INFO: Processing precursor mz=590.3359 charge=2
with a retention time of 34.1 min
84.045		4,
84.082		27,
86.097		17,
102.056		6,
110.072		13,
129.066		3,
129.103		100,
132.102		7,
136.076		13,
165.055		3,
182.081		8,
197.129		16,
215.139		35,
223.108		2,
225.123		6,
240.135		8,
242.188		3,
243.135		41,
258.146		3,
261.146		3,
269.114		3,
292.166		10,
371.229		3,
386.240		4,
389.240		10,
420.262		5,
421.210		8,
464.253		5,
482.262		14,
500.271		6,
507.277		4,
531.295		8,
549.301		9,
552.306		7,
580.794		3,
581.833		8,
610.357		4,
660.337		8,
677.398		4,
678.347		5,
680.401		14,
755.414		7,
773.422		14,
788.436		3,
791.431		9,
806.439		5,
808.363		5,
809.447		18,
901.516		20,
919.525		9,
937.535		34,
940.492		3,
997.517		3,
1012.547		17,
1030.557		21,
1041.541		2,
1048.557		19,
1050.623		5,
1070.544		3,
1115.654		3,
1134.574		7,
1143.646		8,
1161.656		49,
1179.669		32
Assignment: ELKEKYKEL (confidence 99%)
Modifications: none
Elemental formula: C54H90N12O17
Matched intensity: 60%
Bond coverage: 8 of 8
Observed mass: 1178.657 Da
Stretches of unproven order: none
What each peak is:
243.135 → b2
215.139 → a2
937.535 → y7
1179.669 → parent
84.082 → Imm-K-NH3
1030.557 → b8-H2O
901.516 → b7-H2O
1048.557 → b8
809.447 → y6
86.097 → Imm-L/I
482.262 → b4-H2O
680.401 → y5
773.422 → b6-H2O
136.076 → Imm-Y
292.166 → internal KY
389.240 → y3
549.301 → internal KEKY
791.431 → b6
919.525 → b7
240.135 → internal KE-H2O
421.210 → internal EKY
132.102 → y1
552.306 → y4
102.056 → a1
500.271 → b4
225.123 → b2-H2O
1050.623 → y8
420.262 → internal KYK
610.357 → b5-H2O
84.045 → Imm-E-H2O
386.240 → internal KEK
258.146 → internal KE
261.146 → y2
371.229 → b3
242.188 → internal LK

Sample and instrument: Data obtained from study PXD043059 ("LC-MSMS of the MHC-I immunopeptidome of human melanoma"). Origin (species): Homo sapiens. Recorded for this sample: extract: MHC class I immunoprecipitated peptides. The samples were not digested with a protease. These spectra were measured on orbitrap.